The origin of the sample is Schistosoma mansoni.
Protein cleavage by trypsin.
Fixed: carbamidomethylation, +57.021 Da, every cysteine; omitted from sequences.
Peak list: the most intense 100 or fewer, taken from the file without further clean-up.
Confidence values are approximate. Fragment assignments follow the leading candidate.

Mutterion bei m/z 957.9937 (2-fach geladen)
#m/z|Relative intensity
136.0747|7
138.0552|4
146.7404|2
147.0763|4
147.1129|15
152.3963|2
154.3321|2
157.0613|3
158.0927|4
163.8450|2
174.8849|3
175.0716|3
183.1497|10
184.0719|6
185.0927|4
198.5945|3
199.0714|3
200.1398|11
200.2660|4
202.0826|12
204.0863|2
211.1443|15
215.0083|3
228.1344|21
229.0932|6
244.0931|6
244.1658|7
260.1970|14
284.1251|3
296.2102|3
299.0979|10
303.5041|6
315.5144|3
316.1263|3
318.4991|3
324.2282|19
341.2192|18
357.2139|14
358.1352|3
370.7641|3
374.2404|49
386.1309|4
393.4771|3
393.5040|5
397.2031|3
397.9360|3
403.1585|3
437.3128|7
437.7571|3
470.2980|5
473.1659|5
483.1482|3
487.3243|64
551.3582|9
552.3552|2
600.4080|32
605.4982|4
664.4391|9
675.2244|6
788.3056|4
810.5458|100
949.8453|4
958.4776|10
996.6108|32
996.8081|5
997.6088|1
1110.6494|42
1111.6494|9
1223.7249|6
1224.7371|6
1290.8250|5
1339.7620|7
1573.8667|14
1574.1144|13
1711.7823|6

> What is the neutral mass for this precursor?
A neutral mass of 1913.973 Da follows from (m/z − 1.00728) × 2.

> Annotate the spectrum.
[(147.1129, "y1"), (260.1970, "y2"), (374.2404, "y3"), (487.3243, "y4"), (600.4080, "y5"), (810.5458, "y7"), (996.6108, "y9"), (1110.6494, "y10"), (175.0716, "b2"), (357.2139, "y3-NH3"), (470.2980, "y4-NH3"), (157.0613, "b2-H2O"), (244.0931, "b3-H2O"), (358.1352, "b4-H2O"), (473.1659, "b5-NH3"), (675.2244, "b7-NH3"), (788.3056, "b8-NH3"), (147.0763, "a2"), (183.1497, "int(PI-CO)"), (184.0719, "int(SN-H2O)"), (200.1398, "int(LN-CO)"), (202.0826, "int(SN)"), (211.1443, "int(PI)"), (228.1344, "int(LN)"), (229.0932, "int(NN)"), (284.1251, "int(GEP)"), (316.1263, "int(SNN)"), (324.2282, "int(PII)"), (341.2192, "int(IIN)"), (403.1585, "int(SSNN)"), (437.3128, "int(PIII)"), (551.3582, "int(PIIIN)"), (664.4391, "int(PIIINI)"), (997.6088, "y9 isotope"), (1111.6494, "y10 isotope")]

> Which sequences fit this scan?
SSSNNSDLNGEPIIINIK, confident

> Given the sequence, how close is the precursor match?
The calculated m/z is 957.9920, so the error is +1.8 ppm.